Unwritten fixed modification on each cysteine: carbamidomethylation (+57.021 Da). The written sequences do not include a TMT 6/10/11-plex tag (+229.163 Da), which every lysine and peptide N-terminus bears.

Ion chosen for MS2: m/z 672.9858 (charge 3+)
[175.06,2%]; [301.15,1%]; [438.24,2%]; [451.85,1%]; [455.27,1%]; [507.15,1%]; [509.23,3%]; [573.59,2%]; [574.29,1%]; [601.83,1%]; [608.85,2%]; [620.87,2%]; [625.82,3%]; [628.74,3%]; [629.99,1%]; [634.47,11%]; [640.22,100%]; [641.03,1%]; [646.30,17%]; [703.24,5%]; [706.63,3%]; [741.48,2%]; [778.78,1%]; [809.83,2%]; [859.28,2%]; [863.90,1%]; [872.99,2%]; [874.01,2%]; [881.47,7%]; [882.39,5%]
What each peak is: 703.24 = y7, 509.23 = y10++ +ASR, 438.24 = b2 +AH, 809.83 = y15-H3PO4++, 608.85 = b9-H3PO4++, 640.22 = p-H3PO4+++
Peptide candidates:
  AHS(+79.97)HEEASRPAATSTR (98%)
Modified residues: phosphorylation on S3
Calculated monoisotopic mass: 2015.9377 Da
Precursor mass error: -1.1 ppm
Source protein: Signal-induced proliferation-associated protein 1 (SIPA1, Q96FS4)
Measured neutral mass: 2015.936 Da
Order taken from the database: A1-H2, S3-E6, A7-R9, P10-R16

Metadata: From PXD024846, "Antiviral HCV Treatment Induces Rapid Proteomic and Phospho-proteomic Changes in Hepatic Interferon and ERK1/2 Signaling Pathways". Sampled organism(s): Homo sapiens. For these measurements the instrument was Orbitrap Fusion. Fragment masses are of low resolution, good to about 0.5 m/z.